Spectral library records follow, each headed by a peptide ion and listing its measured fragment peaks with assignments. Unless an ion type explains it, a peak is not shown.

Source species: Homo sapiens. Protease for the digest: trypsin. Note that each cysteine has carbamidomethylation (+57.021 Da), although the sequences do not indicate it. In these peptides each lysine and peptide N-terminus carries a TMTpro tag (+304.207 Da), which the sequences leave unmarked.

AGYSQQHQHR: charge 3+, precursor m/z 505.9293
101.071/0.384 immonium Q
110.072/0.928 immonium H
112.087/0.088 immonium R-NH3
136.076/0.952 immonium Y
157.108/0.049 y1-H2O
158.092/0.115 y1-NH3
175.119/0.936 y1
198.088/0.048 int(SQ-H2O)
216.098/0.124 int(SQ)
266.125/0.249 int(QH)
289.151/0.131 y4++
294.168/0.048 y2-H2O
295.151/0.165 y2-NH3
305.215/0.073 cleaved tag
312.178/0.462 y2
348.256/0.079 a1
376.252/0.328 b1
394.183/0.068 int(QQH)
422.225/0.080 y3-H2O
433.273/1.000 b2
440.237/0.508 y3
538.776/0.046 b7++
542.259/0.110 y8++
560.269/0.075 y4-NH3
568.341/0.326 a3
577.296/0.583 y4
596.336/0.601 b3
655.374/0.072 a4
665.358/0.155 b4-H2O
683.368/0.266 b4
688.326/0.163 y5-NH3
705.354/0.267 y5
783.431/0.054 a5
811.426/0.159 b5
816.385/0.090 y6-NH3
833.414/0.116 y6
903.418/0.090 y7-NH3
920.445/0.172 y7
939.488/0.113 b6
1083.510/0.044 y8
1123.503/0.080 y9-NH3
1140.531/0.199 y9
Confidence: 0.99